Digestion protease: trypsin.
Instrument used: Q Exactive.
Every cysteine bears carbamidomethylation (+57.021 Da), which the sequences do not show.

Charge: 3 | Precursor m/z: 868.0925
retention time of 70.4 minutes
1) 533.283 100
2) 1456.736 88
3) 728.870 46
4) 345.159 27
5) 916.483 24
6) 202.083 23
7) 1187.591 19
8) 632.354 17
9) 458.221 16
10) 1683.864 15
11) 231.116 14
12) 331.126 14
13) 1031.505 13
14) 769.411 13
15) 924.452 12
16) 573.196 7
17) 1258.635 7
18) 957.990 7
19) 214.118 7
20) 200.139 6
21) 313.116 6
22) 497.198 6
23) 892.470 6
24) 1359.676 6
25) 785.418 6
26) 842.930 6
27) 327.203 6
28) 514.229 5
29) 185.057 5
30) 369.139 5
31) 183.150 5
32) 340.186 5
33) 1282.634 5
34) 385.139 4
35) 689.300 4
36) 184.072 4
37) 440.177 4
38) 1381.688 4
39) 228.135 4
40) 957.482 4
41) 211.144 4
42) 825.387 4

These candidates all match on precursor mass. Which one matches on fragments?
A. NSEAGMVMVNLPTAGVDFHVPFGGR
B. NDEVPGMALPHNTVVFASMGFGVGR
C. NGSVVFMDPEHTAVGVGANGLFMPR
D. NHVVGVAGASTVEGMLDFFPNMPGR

Choice A (NSEAGMVMVNLPTAGVDFHVPFGGR).

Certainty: confident, 99%
Annotated peaks:
| m/z | ion |
|---|---|
| 533.283 | y5 |
| 632.354 | y6 |
| 769.411 | y7 |
| 916.483 | y8 |
| 1031.505 | y9 |
| 1187.591 | y11 |
| 1258.635 | y12 |
| 1359.676 | y13 |
| 1456.736 | y14 |
| 728.870 | y14++ |
| 785.418 | y15++ |
| 1683.864 | y16 |
| 957.482 | y18++ |
| 202.083 | b2 |
| 331.126 | b3 |
| 689.300 | b7 |
| 184.072 | b2-H2O |
| 185.057 | b2-NH3 |
| 313.116 | b3-H2O |
| 385.139 | b4-NH3 |
| 573.196 | b6-NH3 |
| 183.150 | LP-CO internal |
| 200.139 | NL-CO internal |
| 211.144 | LP internal |
| 214.118 | VN internal |
| 228.135 | NL internal |
| 231.116 | MV internal |
| 327.203 | VNL internal |
| 345.159 | MVN internal |
| 957.990 | y18++ M+1 |